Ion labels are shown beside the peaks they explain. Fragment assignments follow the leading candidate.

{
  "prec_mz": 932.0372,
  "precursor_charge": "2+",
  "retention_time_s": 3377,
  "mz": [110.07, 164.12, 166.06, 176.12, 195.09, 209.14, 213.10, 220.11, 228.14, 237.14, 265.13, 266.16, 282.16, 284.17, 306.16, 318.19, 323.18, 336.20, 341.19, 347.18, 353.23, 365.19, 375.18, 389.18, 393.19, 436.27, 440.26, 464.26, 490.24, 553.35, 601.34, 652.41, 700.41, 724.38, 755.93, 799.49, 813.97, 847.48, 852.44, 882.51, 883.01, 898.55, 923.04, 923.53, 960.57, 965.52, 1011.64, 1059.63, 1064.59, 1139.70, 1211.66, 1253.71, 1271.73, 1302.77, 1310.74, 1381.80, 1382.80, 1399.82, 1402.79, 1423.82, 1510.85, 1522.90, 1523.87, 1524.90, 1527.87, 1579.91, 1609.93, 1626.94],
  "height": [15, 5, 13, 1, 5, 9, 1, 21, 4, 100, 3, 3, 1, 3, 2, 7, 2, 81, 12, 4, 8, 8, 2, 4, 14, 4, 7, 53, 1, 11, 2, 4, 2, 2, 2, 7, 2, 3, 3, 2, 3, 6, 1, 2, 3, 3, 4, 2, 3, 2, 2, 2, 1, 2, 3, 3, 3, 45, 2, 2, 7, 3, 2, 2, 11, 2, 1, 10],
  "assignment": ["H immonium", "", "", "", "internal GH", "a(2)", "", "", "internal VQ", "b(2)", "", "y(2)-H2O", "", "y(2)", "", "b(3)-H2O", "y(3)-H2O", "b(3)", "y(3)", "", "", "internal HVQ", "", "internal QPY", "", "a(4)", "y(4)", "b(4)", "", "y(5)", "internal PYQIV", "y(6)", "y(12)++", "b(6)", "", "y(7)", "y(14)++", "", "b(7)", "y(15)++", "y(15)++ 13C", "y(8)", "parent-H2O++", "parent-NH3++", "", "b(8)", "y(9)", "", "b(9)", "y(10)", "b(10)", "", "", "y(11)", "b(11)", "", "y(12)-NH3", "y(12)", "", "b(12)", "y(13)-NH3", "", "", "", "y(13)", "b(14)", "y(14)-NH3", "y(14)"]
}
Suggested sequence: VHVQPYQIVFVLVGHK
Probability: 0.99
Elemental formula: C90H139N23O20; Monoisotopic mass: 1862.0567 Da; Share of listed intensity explained: 82%; Organism: Homo sapiens; Observed mass: 1862.060 Da

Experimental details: Origin (species): Homo sapiens. Proteins were cut into peptides with trypsin. Fragment ions were generated by HCD.